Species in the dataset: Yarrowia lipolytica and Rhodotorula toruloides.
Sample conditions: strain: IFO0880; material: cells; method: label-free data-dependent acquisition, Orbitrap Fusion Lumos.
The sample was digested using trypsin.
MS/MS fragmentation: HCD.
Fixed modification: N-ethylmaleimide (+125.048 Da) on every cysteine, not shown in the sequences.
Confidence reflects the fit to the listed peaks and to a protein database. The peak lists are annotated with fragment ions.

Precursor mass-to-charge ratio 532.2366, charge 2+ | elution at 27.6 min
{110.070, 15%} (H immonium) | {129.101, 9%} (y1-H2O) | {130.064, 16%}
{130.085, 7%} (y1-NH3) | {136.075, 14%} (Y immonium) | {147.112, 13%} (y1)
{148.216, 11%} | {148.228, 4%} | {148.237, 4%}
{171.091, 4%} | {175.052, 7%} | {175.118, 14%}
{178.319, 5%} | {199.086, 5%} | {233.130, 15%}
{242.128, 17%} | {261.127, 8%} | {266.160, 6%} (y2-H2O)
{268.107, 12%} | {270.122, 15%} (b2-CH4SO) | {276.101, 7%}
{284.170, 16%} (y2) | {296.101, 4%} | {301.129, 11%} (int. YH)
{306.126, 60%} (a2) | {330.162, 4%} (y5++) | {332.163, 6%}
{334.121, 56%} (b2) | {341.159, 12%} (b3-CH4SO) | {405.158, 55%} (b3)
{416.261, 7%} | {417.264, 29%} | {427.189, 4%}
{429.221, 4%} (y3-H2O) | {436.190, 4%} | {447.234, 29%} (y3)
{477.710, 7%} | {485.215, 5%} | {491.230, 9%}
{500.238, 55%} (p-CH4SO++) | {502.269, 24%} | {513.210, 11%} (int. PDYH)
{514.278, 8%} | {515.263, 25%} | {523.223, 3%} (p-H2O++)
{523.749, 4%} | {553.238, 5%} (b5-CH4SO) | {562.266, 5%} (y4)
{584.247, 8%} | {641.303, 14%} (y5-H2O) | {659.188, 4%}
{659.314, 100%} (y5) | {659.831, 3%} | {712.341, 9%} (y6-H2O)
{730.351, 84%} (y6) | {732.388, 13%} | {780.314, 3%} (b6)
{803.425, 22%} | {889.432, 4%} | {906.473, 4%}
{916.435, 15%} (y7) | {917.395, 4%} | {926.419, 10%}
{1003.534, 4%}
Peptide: M[Oxidation]WAPDYHK
Estimated confidence: confident
PTMs: oxidation on M1 | Calculated mass: 1062.4593 Da | Mass error: -0.6 ppm | Bond coverage: 7 of 7 | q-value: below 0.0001 | Precursor neutral mass: 1062.459 Da | Stretches of unproven order: none